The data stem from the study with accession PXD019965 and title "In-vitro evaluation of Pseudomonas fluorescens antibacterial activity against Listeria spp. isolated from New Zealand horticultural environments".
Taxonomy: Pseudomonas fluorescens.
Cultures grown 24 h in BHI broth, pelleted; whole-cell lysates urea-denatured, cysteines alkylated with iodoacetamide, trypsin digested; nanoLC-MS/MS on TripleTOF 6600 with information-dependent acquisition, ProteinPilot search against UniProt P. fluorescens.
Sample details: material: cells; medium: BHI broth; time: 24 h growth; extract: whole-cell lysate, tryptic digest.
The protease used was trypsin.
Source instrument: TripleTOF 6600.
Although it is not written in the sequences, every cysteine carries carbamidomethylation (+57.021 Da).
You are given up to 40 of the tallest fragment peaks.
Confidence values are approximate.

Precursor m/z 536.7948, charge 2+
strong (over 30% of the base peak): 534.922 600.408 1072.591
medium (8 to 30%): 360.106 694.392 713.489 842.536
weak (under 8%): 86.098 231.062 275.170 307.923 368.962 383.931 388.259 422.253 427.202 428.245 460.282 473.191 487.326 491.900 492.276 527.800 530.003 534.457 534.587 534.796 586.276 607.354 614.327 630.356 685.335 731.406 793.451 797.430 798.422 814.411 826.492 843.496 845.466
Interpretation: DDEIIVIAGK (0.99)
PTMs: none; Molecular formula: C47H81N11O17; Explained intensity: 63%; Bond coverage: 6 of 9; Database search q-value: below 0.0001; Source protein: Large ribosomal subunit protein uL24 (rplX, Q3K5Z9); Organism: Pseudomonas fluorescens; Precursor neutral mass: 1071.575 Da; Order not shown by the fragments: A8-K10
What each peak is: imm. L/I 86.098, b2 231.062, y3 275.170, b3 360.106, y4 388.259, b4 473.191, y5 487.326, parent-H2O++ 527.800, b5 586.276, y6 600.408, b6 685.335, y7 713.489, b7 798.422, y8 842.536, parent 1072.591